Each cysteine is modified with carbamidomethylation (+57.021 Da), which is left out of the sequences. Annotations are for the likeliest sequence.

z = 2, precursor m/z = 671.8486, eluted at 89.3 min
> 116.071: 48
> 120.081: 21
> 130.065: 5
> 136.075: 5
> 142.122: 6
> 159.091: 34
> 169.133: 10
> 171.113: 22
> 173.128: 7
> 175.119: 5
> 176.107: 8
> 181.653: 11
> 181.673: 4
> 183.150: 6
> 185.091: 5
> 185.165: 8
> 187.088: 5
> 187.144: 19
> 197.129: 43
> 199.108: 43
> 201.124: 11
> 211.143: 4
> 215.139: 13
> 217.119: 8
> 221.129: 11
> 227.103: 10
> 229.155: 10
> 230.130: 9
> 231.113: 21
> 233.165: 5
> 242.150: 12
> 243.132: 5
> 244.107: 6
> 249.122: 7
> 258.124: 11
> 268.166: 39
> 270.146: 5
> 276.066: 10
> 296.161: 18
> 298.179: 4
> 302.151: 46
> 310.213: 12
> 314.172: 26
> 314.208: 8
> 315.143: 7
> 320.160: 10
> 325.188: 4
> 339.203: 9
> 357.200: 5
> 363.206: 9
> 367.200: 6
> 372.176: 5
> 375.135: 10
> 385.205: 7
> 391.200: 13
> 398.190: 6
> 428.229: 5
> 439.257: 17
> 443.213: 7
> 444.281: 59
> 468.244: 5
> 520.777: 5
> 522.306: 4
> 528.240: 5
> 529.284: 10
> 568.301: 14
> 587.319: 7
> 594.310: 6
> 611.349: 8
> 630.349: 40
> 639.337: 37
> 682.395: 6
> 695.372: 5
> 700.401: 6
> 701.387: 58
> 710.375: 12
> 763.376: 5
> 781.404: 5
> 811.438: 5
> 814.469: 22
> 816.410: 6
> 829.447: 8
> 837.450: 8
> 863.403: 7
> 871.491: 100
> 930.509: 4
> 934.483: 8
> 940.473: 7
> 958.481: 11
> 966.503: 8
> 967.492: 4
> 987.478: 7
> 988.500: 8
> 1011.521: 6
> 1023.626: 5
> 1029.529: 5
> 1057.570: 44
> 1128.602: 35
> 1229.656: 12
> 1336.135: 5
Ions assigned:
y1 116.071
y2 217.119
y3 314.172
y4 385.205
b2 249.122
b3 320.160
b4 391.200
b6 587.319
b7 700.401
b8 829.447
b9 958.481
b10 1029.529
y2-H2O 199.108
y3-H2O 296.161
y4-H2O 367.200
y8-H2O 837.450
y9-H2O 934.483
b2-H2O 231.113
b3-H2O 302.151
b7-H2O 682.395
b8-H2O 811.438
b9-H2O 940.473
b10-H2O 1011.521
a2 221.129
APV internal 268.166
APT internal 270.146
PVL internal 310.213
AAPV internal 339.203
LEE internal 372.176
PVLE internal 439.257
LEEA internal 443.213
PVLEE internal 568.301
PVLEEA internal 639.337
immonium F 120.081
Possible sequences:
- FTAAPVLEEAPTP (99%)
Calculated mass: 1341.6816 Da | Error: +0.8 ppm | Bonds covered: 10 of 12 | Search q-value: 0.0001 | Source protein: ESX-1 secretion system protein EccCa1 (eccCa1, P9WNB3) | Protein's organism: Mycobacterium tuberculosis | Measured neutral mass: 1341.683 Da | Stretches of unproven order: F1-T2, P5-V6
Likely also present: ITAWGLAGEPSLK, charge 2, m/z 671.87; its peaks: b2 215.139, y4 444.281, y6 630.349, y7 701.387, y8 814.469, y9 871.491, y10 1057.570, y11 1128.602, y12 1229.656

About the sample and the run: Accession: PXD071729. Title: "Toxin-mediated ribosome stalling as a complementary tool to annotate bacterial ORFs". The sample comes from Mycobacterium tuberculosis H37Rv. Cleavage enzyme: trypsin. Measured on Orbitrap Eclipse.